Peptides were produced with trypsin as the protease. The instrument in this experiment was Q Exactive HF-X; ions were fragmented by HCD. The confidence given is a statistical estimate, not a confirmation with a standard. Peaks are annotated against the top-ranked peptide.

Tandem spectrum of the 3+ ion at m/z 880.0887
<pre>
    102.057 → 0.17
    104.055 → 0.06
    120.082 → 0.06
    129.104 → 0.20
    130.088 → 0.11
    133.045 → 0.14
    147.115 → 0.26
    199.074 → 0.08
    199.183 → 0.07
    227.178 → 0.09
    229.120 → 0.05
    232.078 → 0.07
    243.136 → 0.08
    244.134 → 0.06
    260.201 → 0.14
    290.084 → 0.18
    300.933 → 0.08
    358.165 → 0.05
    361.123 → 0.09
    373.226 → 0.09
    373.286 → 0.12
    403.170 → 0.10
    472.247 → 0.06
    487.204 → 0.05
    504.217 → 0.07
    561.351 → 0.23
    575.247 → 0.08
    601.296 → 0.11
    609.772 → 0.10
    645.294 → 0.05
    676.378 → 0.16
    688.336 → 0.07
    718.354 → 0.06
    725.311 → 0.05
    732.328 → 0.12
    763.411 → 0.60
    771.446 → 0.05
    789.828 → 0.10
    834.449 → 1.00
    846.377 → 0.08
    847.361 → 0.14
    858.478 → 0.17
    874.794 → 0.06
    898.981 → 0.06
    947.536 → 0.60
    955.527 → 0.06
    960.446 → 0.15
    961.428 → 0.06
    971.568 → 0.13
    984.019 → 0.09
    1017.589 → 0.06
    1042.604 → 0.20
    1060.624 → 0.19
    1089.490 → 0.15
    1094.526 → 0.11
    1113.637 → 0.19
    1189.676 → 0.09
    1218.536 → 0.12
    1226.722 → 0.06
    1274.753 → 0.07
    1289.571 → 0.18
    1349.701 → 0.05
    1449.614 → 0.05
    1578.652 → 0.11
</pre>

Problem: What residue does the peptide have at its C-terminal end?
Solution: Lysine, symbol K.

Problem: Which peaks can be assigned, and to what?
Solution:
- imm(E), 102.057
- imm(M), 104.055
- y1-H2O, 129.104
- y1-NH3, 130.088
- imm(C(cam)), 133.045
- y1, 147.115
- int LL-CO, 199.183
- int LL, 227.178
- int LD, 229.120
- int AC[+57.0215], 232.078
- int LE, 243.136
- b2, 244.134
- y2, 260.201
- int C[+57.0215]E, 290.084
- int LDE, 358.165
- int EAC[+57.0215], 361.123
- y3, 373.286
- int C[+57.0215]EL, 403.170
- b4, 472.247
- y5, 561.351
- b5, 601.296
- b10^2+, 609.772
- b11^2+, 645.294
- y6, 676.378
- b12^2+, 725.311
- b6, 732.328
- y7, 763.411
- b13^2+, 789.828
- y8, 834.449
- b14^2+, 846.377
- b7, 847.361
- y9, 947.536
- b8, 960.446
- y10-H2O, 1042.604
- y10, 1060.624
- b9, 1089.490
- y11, 1189.676
- b10, 1218.536
- b11, 1289.571
- y12, 1349.701
- b12, 1449.614
- b13, 1578.652

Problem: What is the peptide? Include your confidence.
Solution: DKLDEMDLEEAC[+57.0215]ELLASDGMLIK (prob. 90%)

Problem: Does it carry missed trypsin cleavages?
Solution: The count is 1, after K2.

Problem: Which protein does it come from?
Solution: Arsenate reductase family protein (MX635_10100, A0AAW8REY2, Carnobacterium divergens), residues 71 to 93 (shared; other genes: 1).